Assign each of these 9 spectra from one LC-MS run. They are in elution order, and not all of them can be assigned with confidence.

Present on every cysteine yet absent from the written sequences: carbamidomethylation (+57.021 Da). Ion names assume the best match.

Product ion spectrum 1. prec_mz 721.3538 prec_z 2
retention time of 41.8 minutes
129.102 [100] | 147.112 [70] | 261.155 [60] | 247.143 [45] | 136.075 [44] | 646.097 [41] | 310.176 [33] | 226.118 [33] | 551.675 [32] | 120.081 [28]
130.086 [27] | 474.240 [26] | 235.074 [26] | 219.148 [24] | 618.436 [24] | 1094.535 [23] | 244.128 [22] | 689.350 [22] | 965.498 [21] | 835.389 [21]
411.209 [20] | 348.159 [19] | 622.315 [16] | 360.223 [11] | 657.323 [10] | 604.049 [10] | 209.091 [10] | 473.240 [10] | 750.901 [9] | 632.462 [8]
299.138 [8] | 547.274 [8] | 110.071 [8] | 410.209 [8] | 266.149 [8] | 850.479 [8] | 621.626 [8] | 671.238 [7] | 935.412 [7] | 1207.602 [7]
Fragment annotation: 120.081 imm(F) | 129.102 y1-H2O | 130.086 y1-NH3 | 147.112 y1 | 235.074 b2 | 244.128 y2-NH3 | 261.155 y2 | 348.159 b3 | 360.223 y3 | 689.350 precursor-CH4SO^2+ | 850.479 y7 | 935.412 b8 | 965.498 y8 | 1094.535 y9
Peptide call: M(+15.99)SLEDKNTFVNK
Reliability: secure

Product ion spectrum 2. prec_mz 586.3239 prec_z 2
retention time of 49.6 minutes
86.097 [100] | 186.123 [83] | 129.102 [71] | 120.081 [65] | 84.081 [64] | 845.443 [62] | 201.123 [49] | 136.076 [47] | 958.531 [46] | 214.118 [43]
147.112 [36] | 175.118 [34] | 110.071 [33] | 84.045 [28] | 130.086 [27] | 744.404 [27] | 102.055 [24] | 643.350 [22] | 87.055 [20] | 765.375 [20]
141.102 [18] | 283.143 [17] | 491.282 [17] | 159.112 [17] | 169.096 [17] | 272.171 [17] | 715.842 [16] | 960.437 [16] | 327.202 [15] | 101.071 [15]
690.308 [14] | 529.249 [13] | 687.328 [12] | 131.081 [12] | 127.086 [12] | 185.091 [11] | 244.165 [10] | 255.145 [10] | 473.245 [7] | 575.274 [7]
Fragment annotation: 86.097 imm(L/I) | 87.055 a1 | 175.118 y1 | 186.123 a2 | 201.123 int IS | 214.118 b2 | 255.145 y2-NH3 | 272.171 y2 | 327.202 b3 | 473.245 y4 | 643.350 y6 | 744.404 y7 | 845.443 y8 | 958.531 y9
Peptide call: NVITTGISNPR
Reliability: secure

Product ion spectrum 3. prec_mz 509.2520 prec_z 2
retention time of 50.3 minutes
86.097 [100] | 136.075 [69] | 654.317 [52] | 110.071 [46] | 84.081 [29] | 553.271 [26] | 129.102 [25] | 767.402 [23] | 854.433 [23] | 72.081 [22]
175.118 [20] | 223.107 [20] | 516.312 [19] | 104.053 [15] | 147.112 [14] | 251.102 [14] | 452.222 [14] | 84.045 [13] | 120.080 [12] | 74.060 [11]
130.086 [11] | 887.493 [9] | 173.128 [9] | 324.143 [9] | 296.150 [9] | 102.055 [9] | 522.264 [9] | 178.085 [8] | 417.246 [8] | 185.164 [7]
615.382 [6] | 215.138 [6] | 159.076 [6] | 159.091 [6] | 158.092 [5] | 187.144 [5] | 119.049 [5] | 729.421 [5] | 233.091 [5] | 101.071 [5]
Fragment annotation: 74.060 imm(T) | 86.097 imm(L/I) | 136.075 imm(Y) | 158.092 y1-NH3 | 159.076 int TG | 175.118 y1 | 187.144 int IT-CO | 215.138 int IT | 223.107 a2 | 233.091 b2-H2O | 251.102 b2 | 452.222 y4 | 553.271 y5 | 654.317 y6 | 767.402 y7 | 854.433 y8
Peptide call: YSITTGGYR
Reliability: secure

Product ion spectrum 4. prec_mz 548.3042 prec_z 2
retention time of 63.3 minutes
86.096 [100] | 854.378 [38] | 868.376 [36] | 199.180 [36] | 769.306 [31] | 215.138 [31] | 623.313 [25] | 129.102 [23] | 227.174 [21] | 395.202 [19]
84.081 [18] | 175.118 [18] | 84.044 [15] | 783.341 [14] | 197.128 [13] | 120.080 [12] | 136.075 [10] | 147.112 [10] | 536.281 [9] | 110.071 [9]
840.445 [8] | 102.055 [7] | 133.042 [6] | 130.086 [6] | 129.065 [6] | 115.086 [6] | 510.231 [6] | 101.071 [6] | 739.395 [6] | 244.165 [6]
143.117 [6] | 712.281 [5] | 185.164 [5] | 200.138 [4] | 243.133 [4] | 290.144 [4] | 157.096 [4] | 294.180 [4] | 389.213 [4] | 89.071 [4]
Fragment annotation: 84.081 imm(K-NH3) | 86.096 imm(L/I) | 115.086 a2 | 120.080 imm(F) | 129.102 y1-H2O | 130.086 y1-NH3 | 147.112 y1 | 294.180 y2 | 739.395 y7 | 840.445 y8
Peptide call: AALTTSSGIFK
Reliability: probable
Likely co-fragmented peptide: LLVGSDDYGR, 2+, precursor 547.78. Ions: 175.118 y1 | 227.174 b2 | 395.202 y3 | 510.231 y4 | 769.306 y7 | 868.376 y8

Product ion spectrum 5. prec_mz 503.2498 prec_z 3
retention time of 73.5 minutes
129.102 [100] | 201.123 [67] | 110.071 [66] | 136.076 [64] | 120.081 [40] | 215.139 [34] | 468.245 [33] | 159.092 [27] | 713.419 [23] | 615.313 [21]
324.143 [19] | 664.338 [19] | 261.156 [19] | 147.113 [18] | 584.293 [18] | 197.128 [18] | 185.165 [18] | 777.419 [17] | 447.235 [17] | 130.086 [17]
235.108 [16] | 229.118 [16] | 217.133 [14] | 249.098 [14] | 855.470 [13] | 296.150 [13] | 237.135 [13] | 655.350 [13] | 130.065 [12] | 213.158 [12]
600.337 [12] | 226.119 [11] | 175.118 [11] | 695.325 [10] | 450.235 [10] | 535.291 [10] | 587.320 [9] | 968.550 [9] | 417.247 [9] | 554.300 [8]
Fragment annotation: 110.071 imm(H) | 120.081 imm(F) | 129.102 y1-H2O | 130.086 y1-NH3 | 136.076 imm(Y) | 147.113 y1 | 159.092 imm(W) | 215.139 a2 | 261.156 y2 | 296.150 int HW-CO | 324.143 int HW | 447.235 y3 | 468.245 b4-H2O | 584.293 y4 | 615.313 b5-H2O | 695.325 y5-NH3
Peptide call: ELKDFYQHWNK
Reliability: probable

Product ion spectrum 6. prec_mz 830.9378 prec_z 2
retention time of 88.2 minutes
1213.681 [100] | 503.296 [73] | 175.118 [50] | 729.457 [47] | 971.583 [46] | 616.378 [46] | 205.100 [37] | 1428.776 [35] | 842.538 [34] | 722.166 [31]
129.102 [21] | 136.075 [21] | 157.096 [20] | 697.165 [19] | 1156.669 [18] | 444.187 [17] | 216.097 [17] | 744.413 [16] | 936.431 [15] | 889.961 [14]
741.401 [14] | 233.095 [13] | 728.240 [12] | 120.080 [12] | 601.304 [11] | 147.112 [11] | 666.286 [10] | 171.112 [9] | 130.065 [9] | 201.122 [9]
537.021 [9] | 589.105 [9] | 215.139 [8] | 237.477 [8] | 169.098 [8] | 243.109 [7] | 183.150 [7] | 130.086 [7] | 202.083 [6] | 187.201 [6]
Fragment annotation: 175.118 y1 | 201.122 int IS | 205.100 a2 | 216.097 int SQ | 233.095 b2 | 243.109 int QGG | 503.296 y4 | 616.378 y5 | 729.457 y6 | 842.538 y7 | 971.583 y8 | 1156.669 y10 | 1213.681 y11 | 1428.776 y13
Peptide call: TMSQGGQELLISQLR
Reliability: secure

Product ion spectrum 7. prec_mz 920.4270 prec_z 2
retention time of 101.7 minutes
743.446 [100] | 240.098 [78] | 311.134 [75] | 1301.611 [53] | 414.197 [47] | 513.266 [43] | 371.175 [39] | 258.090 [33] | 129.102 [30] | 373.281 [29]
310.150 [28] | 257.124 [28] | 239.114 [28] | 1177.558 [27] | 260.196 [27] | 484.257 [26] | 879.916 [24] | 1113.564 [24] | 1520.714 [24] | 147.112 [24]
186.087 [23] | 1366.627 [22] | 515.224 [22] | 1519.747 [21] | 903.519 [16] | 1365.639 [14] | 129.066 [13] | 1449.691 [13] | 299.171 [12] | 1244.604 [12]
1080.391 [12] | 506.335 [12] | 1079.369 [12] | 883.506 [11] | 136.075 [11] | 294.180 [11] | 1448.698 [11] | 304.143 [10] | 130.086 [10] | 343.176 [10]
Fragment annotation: 129.102 y1-H2O | 130.086 y1-NH3 | 147.112 y1 | 239.114 b2-H2O | 240.098 b2-NH3 | 257.124 b2 | 258.090 int PC | 260.196 y2 | 310.150 b3-H2O | 311.134 b3-NH3 | 371.175 int PCI | 373.281 y3 | 484.257 int PCIL | 515.224 b5-NH3 | 743.446 y6 | 883.506 y8-CH4SO | 1113.564 y10-CH4SO | 1177.558 y10 | 1244.604 y11-CH4SO | 1448.698 y13-CH4SO | 1449.691 y13-CH4SO isotope
Peptide call: QQAFGMDDGM(+15.99)PCILLK
Reliability: probable

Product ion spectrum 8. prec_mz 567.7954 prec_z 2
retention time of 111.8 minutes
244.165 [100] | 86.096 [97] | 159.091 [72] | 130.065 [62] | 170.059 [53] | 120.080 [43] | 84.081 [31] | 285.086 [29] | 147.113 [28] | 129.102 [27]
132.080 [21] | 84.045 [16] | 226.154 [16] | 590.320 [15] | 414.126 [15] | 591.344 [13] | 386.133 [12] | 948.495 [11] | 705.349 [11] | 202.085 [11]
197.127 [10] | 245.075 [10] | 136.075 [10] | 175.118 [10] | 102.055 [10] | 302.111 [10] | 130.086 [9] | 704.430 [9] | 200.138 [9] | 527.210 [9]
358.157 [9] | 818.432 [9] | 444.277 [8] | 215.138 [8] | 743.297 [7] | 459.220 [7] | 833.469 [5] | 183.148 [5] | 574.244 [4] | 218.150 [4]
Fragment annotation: 84.045 imm(E-H2O) | 84.081 imm(K-NH3) | 86.096 imm(L/I) | 102.055 imm(E) | 120.080 imm(F) | 129.102 y1-H2O | 130.086 y1-NH3 | 147.113 y1 | 159.091 imm(W) | 226.154 y2-H2O | 244.165 y2 | 245.075 int DE | 302.111 b2 | 358.157 int DEL | 444.277 y4 | 591.344 y5 | 704.430 y6 | 833.469 y7 | 948.495 y8
Peptide call: WDELFSIPK
Reliability: uncertain
Alternative assignments: WDELFSLPK (uncertain)

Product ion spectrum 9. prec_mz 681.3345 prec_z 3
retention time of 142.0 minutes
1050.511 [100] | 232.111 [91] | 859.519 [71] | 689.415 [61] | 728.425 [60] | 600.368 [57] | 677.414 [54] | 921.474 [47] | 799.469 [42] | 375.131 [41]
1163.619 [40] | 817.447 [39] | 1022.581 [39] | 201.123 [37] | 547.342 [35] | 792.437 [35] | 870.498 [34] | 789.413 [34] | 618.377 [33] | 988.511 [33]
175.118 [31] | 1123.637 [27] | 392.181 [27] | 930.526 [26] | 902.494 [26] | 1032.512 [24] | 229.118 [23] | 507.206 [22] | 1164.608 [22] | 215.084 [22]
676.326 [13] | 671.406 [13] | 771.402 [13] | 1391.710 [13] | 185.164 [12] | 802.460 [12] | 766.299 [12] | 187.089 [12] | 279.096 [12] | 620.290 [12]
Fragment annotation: 175.118 y1 | 232.111 a2 | 375.131 b3 | 392.181 int DLY | 507.206 int DLYD | 677.414 y6 | 766.299 b6 | 792.437 y7 | 921.474 y8 | 1032.512 y9-H2O | 1050.511 y9 | 1163.619 y10 | 1391.710 y12
Peptide call: CVDLYDLIEEDGGIFKR
Reliability: secure
Likely co-fragmented peptide: LVQIEYALAAVAAGAPSVGIK, 3+, precursor 681.06. Ions: 600.368 y6 | 671.406 y7 | 728.425 y8 | 799.469 y9 | 817.447 b7 | 870.498 y10 | 930.526 b8

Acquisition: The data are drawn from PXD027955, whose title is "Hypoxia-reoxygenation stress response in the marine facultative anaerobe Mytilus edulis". Material from Mytilus edulis was analysed. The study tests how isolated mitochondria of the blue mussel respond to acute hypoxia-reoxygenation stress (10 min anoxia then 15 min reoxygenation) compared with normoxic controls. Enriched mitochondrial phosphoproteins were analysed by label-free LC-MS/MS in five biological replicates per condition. Sample details: material: digestive gland mitochondria; extract: phosphoprotein enrichment; treatment: normoxic control. The protease used was trypsin. Instrument: Q Exactive.